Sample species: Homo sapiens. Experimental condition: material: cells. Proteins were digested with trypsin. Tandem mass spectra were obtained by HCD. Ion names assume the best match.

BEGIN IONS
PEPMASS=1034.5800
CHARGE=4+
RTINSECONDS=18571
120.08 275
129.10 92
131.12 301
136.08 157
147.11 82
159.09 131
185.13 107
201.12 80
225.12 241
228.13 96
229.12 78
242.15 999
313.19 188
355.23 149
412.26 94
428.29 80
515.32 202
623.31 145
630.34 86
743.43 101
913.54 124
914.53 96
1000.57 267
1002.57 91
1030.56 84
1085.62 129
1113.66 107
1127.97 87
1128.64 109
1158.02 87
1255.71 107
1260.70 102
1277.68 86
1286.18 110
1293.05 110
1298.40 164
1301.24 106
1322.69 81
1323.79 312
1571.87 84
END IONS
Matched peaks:
  147.11 y1+ +K
  428.29 y4+ +PAL
  515.32 y5+ +S
  630.34 y6+ +D
  743.43 y7+ +L
  913.54 y9+ +GL
  1000.57 y10+ +S
  1113.66 y11+ +L
  1323.79 y13+ +PL
  1127.97 y31+++
  242.15 b2+ +LQ
  355.23 b3+ +L
  129.10 y1-H2O+
  225.12 b2-NH3+
  623.31 b6-H2O+
  185.13 int(LA)
  201.12 int(LS)
  228.13 int(NL)
  229.12 int(LN[+0.9840])
  313.19 int(LAQ)
  412.26 int(LAQV)
Peptide call: LQLN[+0.9840]GNLQLELAQVLAQERPKLPEDPLLSGLLDSPALK
Est. probability: 30%
Lower-ranked matches: LQLNGNLQLELAQVLAQ[+0.9840]ERPKLPEDPLLSGLLDSPALK, probability 25%; LQLNGN[+0.9840]LQLELAQVLAQERPKLPEDPLLSGLLDSPALK, probability 10%; LQLNGNLQLELAQ[+0.9840]VLAQERPKLPEDPLLSGLLDSPALK, probability 10%
Too few site-determining ions to place the modification firmly.
Precursor neutral mass: 4134.291 Da